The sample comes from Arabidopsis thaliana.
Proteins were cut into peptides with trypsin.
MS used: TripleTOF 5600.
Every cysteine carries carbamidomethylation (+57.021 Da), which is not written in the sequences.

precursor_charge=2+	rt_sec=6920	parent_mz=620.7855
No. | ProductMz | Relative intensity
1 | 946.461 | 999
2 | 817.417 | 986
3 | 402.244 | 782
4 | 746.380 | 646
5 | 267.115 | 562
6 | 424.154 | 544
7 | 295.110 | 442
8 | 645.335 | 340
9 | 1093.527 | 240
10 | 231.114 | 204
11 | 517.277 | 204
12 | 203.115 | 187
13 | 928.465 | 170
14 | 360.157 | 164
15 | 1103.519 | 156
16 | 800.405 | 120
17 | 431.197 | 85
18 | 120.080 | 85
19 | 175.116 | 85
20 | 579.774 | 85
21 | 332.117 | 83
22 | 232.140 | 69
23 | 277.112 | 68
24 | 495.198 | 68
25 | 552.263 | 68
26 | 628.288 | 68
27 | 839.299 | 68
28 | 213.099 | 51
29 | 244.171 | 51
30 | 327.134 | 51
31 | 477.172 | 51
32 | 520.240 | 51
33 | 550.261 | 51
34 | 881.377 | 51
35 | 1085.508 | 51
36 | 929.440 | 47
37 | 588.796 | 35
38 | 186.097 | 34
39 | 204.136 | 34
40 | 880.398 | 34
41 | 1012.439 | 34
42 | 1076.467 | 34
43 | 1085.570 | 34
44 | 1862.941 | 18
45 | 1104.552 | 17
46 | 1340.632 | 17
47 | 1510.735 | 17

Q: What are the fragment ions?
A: 946.461 (y9) | 817.417 (y8) | 402.244 (y4) | 746.380 (y7) | 267.115 (a2) | 424.154 (b3) | 295.110 (b2) | 645.335 (y6) | 1093.527 (y10) | 231.114 (b2-CH4SO) | 517.277 (y5) | 928.465 (y9-H2O) | 360.157 (b3-CH4SO) | 800.405 (y8-NH3) | 120.080 (F immonium) | 175.116 (y1) | 232.140 (y2) | 495.198 (b4) | 477.172 (b4-H2O) | 929.440 (y9-NH3)

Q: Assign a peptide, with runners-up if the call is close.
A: M(ox)FEATQDGLGR
Confidence: confident
Alternatives: none close

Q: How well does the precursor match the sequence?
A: A theoretical m/z of 620.7850 puts the error at +0.9 ppm.

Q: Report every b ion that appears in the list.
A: b2, b3 and b4.

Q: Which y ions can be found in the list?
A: y1, y2, y4, y5, y6, y7, y8, y9 and y10.